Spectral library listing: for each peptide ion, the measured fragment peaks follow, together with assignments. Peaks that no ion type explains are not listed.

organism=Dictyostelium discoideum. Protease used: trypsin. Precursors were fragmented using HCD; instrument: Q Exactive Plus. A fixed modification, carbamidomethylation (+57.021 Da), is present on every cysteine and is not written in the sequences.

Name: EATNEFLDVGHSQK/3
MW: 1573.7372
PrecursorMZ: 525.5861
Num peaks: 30
129.103 908 y_1-H2O
130.086 307 y_1-NH3
147.113 460 y_1
173.092 348 a_2
183.077 430 b_2-H2O
284.125 119 b_3-H2O
328.180 113 y_6 2+
345.142 212 int TNE
362.204 420 y_3
385.692 417 y_7 2+
398.168 129 b_4-H2O
442.235 539 y_8 2+
458.895 243 y_12 3+
459.230 281 y_12 3+ isotope
499.265 108 y_4
515.774 999 y_9 2+
519.586 492 precursor-H2O 3+
519.920 523 precursor-H2O 3+ isotope
527.210 408 b_5-H2O
556.285 576 y_5
571.288 126 y_10-H2O 2+
580.292 309 y_10 2+
580.796 334 y_10 2+ isotope
637.312 453 y_11 2+
655.354 358 y_6
679.323 124 y_12-NH3 2+
687.836 342 y_12 2+
688.343 351 y_12 2+ isotope
770.382 729 y_7
883.466 348 y_8
P(correct): 99%

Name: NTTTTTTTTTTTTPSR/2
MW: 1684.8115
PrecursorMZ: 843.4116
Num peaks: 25
175.119 107 y_1
185.092 507 int PS
188.103 165 a_2
198.087 130 b_2-H2O
203.102 98 int TT
216.098 794 b_2
268.129 126 int TPS-H2O
286.140 116 int TPS
299.135 102 b_3-H2O
342.178 104 y_3-NH3
359.203 999 y_3
387.188 167 int TTPS
400.183 180 b_4-H2O
418.191 109 b_4
460.253 385 y_4
561.298 345 y_5
662.349 181 y_6
763.400 453 y_7
864.443 692 y_8
965.494 560 y_9
1066.540 616 y_10
1167.586 523 y_11
1268.634 688 y_12
1369.689 357 y_13
1470.716 108 y_14
P(correct): 99%